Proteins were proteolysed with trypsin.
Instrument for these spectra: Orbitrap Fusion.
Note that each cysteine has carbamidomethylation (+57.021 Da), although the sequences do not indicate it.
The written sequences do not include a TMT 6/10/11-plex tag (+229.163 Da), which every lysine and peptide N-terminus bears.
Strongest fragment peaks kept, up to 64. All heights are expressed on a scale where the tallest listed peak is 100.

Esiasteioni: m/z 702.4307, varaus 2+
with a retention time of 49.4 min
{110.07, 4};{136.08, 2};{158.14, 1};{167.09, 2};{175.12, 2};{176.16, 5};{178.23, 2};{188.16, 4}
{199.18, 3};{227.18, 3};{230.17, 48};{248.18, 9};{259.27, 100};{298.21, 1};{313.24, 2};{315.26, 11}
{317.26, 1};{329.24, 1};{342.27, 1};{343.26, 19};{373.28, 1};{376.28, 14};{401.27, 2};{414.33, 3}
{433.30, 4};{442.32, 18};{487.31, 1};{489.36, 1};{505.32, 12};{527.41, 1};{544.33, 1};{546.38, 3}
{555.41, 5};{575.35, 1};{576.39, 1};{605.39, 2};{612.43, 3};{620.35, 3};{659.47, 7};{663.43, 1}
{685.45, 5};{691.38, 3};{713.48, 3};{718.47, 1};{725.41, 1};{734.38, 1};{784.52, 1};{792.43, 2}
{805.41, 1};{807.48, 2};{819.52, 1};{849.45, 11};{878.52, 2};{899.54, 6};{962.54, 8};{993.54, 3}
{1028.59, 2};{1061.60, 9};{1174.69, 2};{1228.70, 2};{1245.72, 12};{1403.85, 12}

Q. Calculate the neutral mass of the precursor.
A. Using (m/z − 1.00728) × 2, the mass is 1402.847 Da.

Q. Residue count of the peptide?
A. Peptide length = 9 residues.

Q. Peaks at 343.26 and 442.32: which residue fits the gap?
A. Difference 99.06, in line with valine (V) (residue mass 99.07).

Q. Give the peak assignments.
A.
  376.28 y1
  505.32 y2
  620.35 y3
  691.38 y4
  792.43 y5
  849.45 y6
  962.54 y7
  1061.60 y8
  343.26 b1
  442.32 b2
  555.41 b3
  612.43 b4
  713.48 b5
  784.52 b6
  899.54 b7
  1028.59 b8
  487.31 y2-H2O
  315.26 a1
  414.33 a2
  527.41 a3
  1403.85 parent
  230.17 whole tag

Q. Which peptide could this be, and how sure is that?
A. IVIGTADEK - 99%

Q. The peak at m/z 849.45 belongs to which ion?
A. The ion y6 accounts for m/z 849.45: the last 6 residues (GTADEK), charge 1+.

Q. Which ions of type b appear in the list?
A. b1, b2, b3, b4, b5, b6, b7 and b8.

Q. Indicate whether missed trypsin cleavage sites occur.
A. Missed sites: 0.

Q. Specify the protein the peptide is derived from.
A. UDP-glucose 6-dehydrogenase YwqF (ywqF, P96718), residues 168 to 176.